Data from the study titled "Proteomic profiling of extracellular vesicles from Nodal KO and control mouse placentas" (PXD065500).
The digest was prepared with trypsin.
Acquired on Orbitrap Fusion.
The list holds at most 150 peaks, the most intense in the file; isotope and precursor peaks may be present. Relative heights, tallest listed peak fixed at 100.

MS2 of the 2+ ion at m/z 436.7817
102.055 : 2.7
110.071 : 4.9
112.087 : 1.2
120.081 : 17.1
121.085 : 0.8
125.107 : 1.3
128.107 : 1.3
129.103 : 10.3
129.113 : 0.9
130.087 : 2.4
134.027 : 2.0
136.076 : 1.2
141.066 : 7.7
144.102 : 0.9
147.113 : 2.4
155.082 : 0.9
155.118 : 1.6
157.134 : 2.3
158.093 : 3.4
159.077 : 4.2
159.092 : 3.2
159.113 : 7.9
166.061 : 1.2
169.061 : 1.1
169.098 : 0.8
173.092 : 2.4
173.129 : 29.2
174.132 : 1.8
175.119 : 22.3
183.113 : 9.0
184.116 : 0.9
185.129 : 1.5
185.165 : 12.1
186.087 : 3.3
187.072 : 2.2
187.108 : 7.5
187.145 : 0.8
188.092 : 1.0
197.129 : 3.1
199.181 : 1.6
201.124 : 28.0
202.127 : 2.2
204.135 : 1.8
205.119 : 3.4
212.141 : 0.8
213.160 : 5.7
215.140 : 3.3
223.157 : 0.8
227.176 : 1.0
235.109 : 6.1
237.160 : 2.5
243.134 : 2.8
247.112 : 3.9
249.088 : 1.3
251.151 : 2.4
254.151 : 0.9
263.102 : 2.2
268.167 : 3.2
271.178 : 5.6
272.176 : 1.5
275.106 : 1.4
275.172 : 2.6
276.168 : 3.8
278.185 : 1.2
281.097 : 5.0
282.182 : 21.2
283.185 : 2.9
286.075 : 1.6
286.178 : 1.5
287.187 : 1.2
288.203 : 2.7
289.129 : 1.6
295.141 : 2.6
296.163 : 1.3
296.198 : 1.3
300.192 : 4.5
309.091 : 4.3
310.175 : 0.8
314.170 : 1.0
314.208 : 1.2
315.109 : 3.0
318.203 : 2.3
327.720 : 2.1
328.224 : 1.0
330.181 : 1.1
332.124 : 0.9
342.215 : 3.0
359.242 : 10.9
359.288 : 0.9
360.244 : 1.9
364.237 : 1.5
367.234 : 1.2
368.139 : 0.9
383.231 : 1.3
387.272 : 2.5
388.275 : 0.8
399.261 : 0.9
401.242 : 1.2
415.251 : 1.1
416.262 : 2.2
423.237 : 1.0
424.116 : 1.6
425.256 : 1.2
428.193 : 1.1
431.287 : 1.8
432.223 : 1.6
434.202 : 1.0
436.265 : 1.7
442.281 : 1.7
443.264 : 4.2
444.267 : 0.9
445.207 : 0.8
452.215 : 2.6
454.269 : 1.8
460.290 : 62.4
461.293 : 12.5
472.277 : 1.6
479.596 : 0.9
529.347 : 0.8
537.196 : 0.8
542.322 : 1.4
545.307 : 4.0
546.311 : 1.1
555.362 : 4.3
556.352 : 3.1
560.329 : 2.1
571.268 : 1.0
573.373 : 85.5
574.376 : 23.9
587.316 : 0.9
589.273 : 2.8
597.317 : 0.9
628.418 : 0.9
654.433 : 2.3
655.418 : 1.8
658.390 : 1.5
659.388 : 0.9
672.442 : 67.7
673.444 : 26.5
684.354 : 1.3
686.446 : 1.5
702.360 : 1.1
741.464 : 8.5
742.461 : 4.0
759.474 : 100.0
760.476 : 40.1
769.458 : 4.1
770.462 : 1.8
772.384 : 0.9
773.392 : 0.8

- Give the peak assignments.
  y1	175.119
y2	288.203
y3	359.242
y4	460.290
y5	573.373
y5^2	287.187
y6	672.442
y7	759.474
b2	201.124
b3	300.192
y1-NH3	158.093
y2-NH3	271.178
y3-NH3	342.215
y4-H2O	442.281
y4-NH3	443.264
y5-H2O	555.362
y5-NH3	556.352
y5-H2O^2	278.185
y6-H2O	654.433
y6-NH3	655.418
y6-H2O^2	327.720
y7-H2O	741.464
b2-H2O	183.113
b3-H2O	282.182
a2	173.129
int. TA-H2O	155.082
int. AL-CO	157.134
int. SV-CO	159.113
int. SV-H2O	169.098
int. TA	173.092
int. AL	185.129
int. VL-CO	185.165
int. SV	187.108
int. LT-CO	187.145
int. LT-H2O	197.129
int. VL	213.160
int. LT	215.140
int. LTA-H2O	268.167
int. LTA	286.178
int. VLT-H2O	296.198
int. VLT	314.208
int. LTAL	399.261
int. SVLT	401.242
R-NH3 immonium	112.087
R immonium	129.113
a2 iso1	174.132
b2-H2O iso1	184.116
b2 iso1	202.127
y2-NH3 iso1	272.176
b3-H2O iso1	283.185
y6-H2O^2 iso1	328.224
y3 iso1	360.244
y4-NH3 iso1	444.267
y4 iso1	461.293
y5 iso1	574.376
y6 iso1	673.444
y7-H2O iso1	742.461
y7 iso1	760.476

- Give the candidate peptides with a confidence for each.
  1. ISVLTALR (firm)

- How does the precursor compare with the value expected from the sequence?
  The theoretical m/z is 436.7818, which gives an error of -0.3 ppm.

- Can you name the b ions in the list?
  b2 and b3.

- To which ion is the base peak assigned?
  You are looking at y7 at m/z 759.474, which corresponds to the last 7 residues (SVLTALR), charge 1+.